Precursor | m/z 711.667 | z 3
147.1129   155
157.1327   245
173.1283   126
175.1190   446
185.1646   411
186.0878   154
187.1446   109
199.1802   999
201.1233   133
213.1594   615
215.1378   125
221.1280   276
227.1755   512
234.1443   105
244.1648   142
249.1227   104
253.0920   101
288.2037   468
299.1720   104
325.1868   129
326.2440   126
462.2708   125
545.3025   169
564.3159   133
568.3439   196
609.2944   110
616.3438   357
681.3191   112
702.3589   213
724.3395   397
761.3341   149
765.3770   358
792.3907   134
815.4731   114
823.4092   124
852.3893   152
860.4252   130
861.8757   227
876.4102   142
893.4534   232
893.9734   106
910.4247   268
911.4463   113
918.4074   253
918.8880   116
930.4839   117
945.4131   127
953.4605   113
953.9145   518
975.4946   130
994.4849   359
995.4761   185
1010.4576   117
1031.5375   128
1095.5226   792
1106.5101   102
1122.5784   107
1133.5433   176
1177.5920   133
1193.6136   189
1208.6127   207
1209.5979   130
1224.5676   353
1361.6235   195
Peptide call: LLANAEC[Carbamidomethyl]HEGQSVC[Carbamidomethyl]FEIR, confident, 99%
Elemental formula: C89H141N27O30S2; Calculated monoisotopic mass: 2131.9779 Da; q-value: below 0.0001; Protein's organism: Mus musculus; Residues whose order the peaks leave open: A3-E6, G10-S12, F15-E16
Interpreted peaks: 175.12 y1, 186.09 int. AN, 199.18 a2, 227.18 b2, 288.20 y2, 299.17 int. LAN, 564.32 y4, 681.32 y11^2, 724.34 y5, 761.33 y12^2, 823.41 y6, 953.91 y16^2, 1010.46 y17^2, 1095.52 y9, 1224.57 y10, 1361.62 y11

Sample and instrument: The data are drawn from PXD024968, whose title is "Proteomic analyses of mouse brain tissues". The biological source of the sample is Mus musculus. Protease used: trypsin. Instrument used: Q Exactive HF. Fragmentation used: HCD.